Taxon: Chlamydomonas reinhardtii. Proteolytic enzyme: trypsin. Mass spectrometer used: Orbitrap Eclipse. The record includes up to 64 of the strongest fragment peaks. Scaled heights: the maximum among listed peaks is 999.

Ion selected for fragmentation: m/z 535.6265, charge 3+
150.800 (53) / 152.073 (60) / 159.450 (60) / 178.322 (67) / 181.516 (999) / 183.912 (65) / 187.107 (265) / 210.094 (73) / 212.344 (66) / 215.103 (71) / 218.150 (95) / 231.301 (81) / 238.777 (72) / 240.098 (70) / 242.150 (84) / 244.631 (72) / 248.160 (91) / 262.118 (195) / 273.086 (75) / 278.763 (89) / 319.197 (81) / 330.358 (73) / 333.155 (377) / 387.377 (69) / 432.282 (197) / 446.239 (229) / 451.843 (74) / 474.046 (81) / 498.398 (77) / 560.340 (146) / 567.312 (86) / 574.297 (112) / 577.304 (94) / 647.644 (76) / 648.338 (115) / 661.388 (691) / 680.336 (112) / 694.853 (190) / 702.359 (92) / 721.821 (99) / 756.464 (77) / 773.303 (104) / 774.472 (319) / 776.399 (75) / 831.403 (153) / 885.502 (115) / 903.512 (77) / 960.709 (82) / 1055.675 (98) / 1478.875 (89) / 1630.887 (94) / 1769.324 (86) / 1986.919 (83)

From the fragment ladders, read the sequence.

Precursor m/z 535.6265 at 3+ works out to 1603.858 Da neutral mass.

With water plus a proton (19.018) as the starting point, the y ladder from the C-terminus reads:
y2 248.160: +229.142 = a mass that would fit K + T
y3 319.197: +71.037 = A
y4 432.282: +113.085 = L/I
y5 560.340: +128.058 = Q
y6 661.388: +101.048 = T
y7 774.472: +113.084 = L/I
y8 903.512: +129.040 = E
Delta (MH+ - last y): 701.35 = residues left unassigned

Reading the b ions from the N-terminus, with a proton (1.007) as the start:
b2 262.118: +261.111 = a mass that would fit F + N
b3 333.155: +71.037 = A
b4 446.239: +113.084 = L/I
b5 574.297: +128.058 = Q
b6 702.359: +128.062 = Q
b7 831.403: +129.044 = E

Partial sequence: [261.111]ALQQELTQLA[229.142]. L = Leu or Ile.

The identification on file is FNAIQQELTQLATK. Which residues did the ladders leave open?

Gap 261.111 -> FN (261.111)
Gap 229.142 -> TK (229.143)
Peptide mass: 1603.857 Da (calculated).

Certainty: confident
Peaks accounted for: y2 248.160; y3 319.197; y4 432.282; y5 560.340; y6 661.388; y7 774.472; y8 903.512; b2 262.118; b3 333.155; b4 446.239; b5 574.297; b6 702.359; b7 831.403; y7-H2O 756.464; y8-H2O 885.502; int(IQ) 242.150
Likely also present: DVGSHALFQALMDAK (3+), giving b2 215.103; y2 218.150; y5 577.304; y6 648.338; b7 680.336; y7 776.399